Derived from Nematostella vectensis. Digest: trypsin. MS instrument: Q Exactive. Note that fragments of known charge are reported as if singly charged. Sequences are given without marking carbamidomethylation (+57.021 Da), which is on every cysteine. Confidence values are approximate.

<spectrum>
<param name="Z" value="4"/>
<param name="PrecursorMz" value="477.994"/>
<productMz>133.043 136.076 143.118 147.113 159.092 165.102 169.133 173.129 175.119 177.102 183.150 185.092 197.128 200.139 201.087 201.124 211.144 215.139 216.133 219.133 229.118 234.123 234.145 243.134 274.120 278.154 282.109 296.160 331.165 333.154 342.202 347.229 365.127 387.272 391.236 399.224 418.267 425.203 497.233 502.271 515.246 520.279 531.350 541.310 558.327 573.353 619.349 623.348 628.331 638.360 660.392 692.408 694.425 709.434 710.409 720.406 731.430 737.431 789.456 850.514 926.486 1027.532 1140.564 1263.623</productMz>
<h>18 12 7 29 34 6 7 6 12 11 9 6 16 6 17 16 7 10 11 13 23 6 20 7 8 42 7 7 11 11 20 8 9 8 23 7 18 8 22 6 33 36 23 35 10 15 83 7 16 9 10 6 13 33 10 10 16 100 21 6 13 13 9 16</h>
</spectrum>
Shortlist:
1. SKDPSIQGFCGIVEIMK (99%)
PTMs: only the fixed ones; Formula: C83H137N21O26S2; Share of listed intensity explained: 39%; Bonds covered: 10 of 16; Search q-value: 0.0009; Organism: Nematostella vectensis; Measured neutral mass: 1907.947 Da; Residues the ladder does not order: S1-K2, P4-S5, Q7-C10, G11-I12
Fragment annotation: 619.349: y5 | 278.154: y2 | 520.279: y4 | 515.246: b5 | 147.113: y1 | 391.236: y3 | 497.233: b5-H2O | 789.456: y7 | 342.202: internal-IVE | 133.043: immonium C(cam) | 628.331: b6 | 1263.623: y11-H2O | 333.154: internal-QGF | 331.165: b3 | 216.133: b2 | 365.127: internal-GFC | 399.224: internal-GIVE | 502.271: y4-H2O